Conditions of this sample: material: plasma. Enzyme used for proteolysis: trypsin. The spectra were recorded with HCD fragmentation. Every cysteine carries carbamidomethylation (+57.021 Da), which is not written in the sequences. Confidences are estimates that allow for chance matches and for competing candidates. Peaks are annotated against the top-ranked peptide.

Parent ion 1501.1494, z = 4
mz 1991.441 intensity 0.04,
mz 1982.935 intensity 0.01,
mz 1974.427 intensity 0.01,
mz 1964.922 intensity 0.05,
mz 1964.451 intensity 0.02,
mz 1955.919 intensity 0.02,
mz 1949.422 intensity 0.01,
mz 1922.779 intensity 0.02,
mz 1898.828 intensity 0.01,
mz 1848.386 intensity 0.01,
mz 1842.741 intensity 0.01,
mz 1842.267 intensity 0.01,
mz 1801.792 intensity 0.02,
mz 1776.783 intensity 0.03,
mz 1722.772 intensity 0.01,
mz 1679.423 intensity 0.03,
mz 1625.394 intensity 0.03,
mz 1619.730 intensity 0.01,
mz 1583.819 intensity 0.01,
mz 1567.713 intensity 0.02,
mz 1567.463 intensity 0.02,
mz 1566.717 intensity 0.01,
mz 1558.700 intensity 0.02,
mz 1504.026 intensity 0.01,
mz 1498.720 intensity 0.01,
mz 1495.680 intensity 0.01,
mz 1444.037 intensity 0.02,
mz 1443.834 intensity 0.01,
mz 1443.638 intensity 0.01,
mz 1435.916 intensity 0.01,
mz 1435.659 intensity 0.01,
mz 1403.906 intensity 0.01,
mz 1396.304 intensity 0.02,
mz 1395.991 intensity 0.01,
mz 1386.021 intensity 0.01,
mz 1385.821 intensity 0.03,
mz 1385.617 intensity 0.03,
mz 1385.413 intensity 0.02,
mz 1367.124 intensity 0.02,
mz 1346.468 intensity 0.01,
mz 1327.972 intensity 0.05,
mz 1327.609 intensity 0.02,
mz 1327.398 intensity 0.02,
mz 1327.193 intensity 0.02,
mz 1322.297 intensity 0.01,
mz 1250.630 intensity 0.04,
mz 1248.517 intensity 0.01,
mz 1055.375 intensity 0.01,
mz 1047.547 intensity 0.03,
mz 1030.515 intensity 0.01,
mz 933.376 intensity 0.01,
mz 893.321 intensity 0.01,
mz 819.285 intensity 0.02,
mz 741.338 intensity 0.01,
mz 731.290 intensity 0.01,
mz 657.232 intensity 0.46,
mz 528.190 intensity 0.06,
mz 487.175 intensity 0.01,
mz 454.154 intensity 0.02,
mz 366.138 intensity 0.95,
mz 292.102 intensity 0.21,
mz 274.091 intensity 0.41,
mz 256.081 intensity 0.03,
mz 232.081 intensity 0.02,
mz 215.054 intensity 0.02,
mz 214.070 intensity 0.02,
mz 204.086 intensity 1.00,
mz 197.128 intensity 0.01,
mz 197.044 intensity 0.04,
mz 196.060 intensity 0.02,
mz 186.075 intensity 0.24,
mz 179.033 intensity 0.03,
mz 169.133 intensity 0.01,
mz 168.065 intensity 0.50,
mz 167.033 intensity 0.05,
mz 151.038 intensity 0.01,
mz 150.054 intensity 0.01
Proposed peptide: none found
Neutral mass: 6000.568 Da